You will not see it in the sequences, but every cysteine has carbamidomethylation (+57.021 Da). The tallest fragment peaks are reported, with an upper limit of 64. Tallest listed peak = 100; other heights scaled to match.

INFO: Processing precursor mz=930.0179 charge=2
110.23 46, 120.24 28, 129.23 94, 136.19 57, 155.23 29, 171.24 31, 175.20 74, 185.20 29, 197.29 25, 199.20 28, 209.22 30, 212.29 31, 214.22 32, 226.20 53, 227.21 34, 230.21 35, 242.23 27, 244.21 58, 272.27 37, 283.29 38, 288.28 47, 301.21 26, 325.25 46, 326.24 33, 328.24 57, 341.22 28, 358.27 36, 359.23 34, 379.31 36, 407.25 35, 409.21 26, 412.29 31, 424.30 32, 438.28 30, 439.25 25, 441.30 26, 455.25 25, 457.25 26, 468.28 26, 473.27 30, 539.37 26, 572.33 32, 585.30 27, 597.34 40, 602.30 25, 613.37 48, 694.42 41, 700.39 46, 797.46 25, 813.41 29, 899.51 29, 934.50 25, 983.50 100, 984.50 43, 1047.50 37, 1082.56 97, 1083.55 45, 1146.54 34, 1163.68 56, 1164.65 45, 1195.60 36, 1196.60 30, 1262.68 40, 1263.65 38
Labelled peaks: 110.23 imm H; 129.23 a2; 175.20 y1; 242.23 a3; 288.28 y2; 379.31 a4; 407.25 b4; 597.34 b5; 613.37 y5; 797.46 y7; 934.50 y8; 1163.68 y11; 1164.65 y11 13C; 1262.68 y12; 1263.65 y12 13C
Top candidate: GVIHW[Trp->Kynurenin]VSAAHALPVEIR
P(correct): 90%
Could also be: none found
PTMs: oxidation to kynurenine on W5
Precursor mass error: -0.1 ppm
Intensity explained: 27%
Species: Escherichia coli
Measured neutral mass: 1858.021 Da
Residues the ladder does not order: G1-H4, S7-A9, A11-L12, P13-E15

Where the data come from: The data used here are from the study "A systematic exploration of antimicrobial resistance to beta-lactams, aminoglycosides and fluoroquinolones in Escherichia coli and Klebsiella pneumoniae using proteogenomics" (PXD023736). The material is from Escherichia coli. Sample details: material: cell pellet; medium: Mueller-Hinton II broth; time: overnight culture. Proteolytic enzyme: trypsin. Fragmentation by HCD; spectra measured on Orbitrap Fusion Lumos. Expect fragment mass errors of up to 0.5 m/z.